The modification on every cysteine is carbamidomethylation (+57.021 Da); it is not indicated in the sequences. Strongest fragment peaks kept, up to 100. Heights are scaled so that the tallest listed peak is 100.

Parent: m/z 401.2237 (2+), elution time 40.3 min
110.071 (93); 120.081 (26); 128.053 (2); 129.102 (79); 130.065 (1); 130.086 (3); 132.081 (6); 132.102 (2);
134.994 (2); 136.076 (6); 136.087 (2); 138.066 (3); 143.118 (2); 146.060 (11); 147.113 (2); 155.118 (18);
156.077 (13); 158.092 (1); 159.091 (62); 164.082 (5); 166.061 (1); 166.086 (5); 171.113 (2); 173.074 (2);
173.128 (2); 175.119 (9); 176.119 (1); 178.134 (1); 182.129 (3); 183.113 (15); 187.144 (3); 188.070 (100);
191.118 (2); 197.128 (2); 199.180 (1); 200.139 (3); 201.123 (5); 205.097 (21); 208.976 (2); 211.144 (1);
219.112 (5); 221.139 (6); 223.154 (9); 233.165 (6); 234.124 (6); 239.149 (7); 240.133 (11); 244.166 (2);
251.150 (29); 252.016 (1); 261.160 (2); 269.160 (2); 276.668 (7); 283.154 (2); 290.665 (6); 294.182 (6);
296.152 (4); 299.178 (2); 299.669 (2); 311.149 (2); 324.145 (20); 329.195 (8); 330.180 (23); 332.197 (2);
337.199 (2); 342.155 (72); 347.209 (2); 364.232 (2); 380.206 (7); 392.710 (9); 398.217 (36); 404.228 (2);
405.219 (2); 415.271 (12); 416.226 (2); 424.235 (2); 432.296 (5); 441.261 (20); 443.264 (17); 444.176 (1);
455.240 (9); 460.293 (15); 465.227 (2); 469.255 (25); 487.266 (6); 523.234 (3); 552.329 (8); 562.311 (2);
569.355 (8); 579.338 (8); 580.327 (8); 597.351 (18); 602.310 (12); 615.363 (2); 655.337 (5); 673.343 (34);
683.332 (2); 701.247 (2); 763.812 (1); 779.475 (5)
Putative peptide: KAFLHW (prob. 50%) or KAFIHW (prob. 50%)
Fragment annotation (first sequence): imm H at 110.071, imm F at 120.081, imm W at 159.091, b2-H2O at 182.129, b2-NH3 at 183.113, int. AF-CO at 191.118, b2 at 200.139, y1 at 205.097, int. AF at 219.112, int. LH-CO at 223.154, int. FL-CO at 233.165, int. LH at 251.150, int. FL at 261.160, b5-NH3++ at 290.665, b5++ at 299.178, y2-H2O at 324.145, b3-H2O at 329.195, b3-NH3 at 330.180, int. AFL at 332.197, y2 at 342.155, b3 at 347.209, prec-NH3++ at 392.710, int. FLH at 398.217, a4 at 432.296, b4-NH3 at 443.264, y3 at 455.240, b4 at 460.293, int. AFLH at 469.255, a5 at 569.355, b5-H2O at 579.338, b5-NH3 at 580.327, b5 at 597.351, y4 at 602.310, y5 at 673.343

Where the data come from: The analysed material came from Homo sapiens. Fragmentation | HCD.